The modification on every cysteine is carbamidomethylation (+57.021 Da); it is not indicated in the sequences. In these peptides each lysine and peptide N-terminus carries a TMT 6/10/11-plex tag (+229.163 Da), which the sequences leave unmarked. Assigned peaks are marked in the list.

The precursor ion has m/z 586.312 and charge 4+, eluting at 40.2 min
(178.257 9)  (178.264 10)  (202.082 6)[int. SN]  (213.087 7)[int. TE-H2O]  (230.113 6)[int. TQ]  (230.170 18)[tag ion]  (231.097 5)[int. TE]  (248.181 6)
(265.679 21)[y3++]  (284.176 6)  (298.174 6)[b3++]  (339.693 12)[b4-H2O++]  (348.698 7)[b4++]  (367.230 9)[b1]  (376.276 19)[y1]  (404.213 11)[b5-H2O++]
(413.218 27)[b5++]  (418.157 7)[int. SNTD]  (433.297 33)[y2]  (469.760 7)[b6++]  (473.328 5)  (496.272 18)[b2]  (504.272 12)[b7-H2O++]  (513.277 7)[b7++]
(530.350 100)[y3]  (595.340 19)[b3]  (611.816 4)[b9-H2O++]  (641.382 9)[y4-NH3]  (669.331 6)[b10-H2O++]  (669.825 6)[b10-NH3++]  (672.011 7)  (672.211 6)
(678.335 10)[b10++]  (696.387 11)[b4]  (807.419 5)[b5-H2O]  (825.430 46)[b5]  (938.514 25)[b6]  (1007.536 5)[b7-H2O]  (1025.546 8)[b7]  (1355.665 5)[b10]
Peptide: HEVTEISNTDVETQPGK, 99%
Modifications: only the fixed ones
Elemental formula: C94[13C]8H166N24[15N]2O36
Monoisotopic mass: 2341.2167 Da
Bonds covered: 11 of 16
Order taken from the database: N8-D10, V11-Q14

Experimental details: Sample: Cricetulus griseus. Sample conditions: tmt channels: CHO-K1-IgG cells, CHL-YN-IgG cells, lung tissue (triplicates); fraction: 23. Enzymatic digestion was performed using trypsin. The mass spectrometer used was Orbitrap Fusion Lumos, with HCD as the fragmentation method.